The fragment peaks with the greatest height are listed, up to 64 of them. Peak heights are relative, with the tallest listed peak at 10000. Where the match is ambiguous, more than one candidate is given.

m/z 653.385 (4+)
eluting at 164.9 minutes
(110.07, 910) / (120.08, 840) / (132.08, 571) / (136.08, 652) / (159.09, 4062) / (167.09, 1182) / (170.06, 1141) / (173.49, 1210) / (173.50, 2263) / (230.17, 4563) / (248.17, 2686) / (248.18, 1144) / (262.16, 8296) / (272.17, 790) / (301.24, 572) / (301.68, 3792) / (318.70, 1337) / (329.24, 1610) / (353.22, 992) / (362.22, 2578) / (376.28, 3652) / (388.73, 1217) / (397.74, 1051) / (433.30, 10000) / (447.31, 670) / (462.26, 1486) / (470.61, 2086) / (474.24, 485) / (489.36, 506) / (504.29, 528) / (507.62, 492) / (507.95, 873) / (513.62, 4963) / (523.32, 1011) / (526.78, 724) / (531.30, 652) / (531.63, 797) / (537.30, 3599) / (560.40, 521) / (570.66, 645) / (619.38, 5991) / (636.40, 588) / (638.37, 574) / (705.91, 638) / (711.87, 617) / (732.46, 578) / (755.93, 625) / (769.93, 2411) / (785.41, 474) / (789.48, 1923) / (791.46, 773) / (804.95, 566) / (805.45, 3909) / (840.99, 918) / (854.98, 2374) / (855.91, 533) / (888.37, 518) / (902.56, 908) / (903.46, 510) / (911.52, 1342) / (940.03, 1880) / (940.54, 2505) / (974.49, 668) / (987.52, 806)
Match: [+229.1629]-VH[+57.0215]LSAEEK[+229.1629]EAVLGLWGK[+229.1629], probability 90%
Molecular formula: C111[13C]12H199N26[15N]3O32 | Calculated mass: 2609.5150 Da | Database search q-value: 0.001 | Precursor neutral mass: 2609.511 Da
Fragment assignments: y2 (433.30) | b2^2 (262.16) | y3 (619.38) | b9^3 (513.62) | cleaved tag (230.17) | immonium W (159.09) | b10^2 (805.45) | y3-NH3^2 (301.68) | y1 (376.28) | b10^3 (537.30) | b4^2 (362.22) | b13^2 iso1 (940.54) | b9^2 (769.93) | b11^2 (854.98) | b8^3 (470.61) | y5 (789.48) | b13^2 (940.03) | b1 (329.24) | b6^2 (462.26) | b12^2 (911.52) | b3^2 (318.70) | b5-H2O^2 (388.73) | b5^2 (397.74) | b2 (523.32) | b4-H2O^2 (353.22) | immonium H (110.07) | y6 (902.56) | b7^2 (526.78) | b3 (636.40) | y4 (732.46) | a1 (301.24)

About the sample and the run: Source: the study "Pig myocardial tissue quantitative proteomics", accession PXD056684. Species sampled: Sus scrofa domesticus. Sample details: strain: Large White; material: myocardial tissue. The peptides result from digestion with trypsin. The measurements used Orbitrap Fusion as the mass spectrometer and HCD for fragmentation.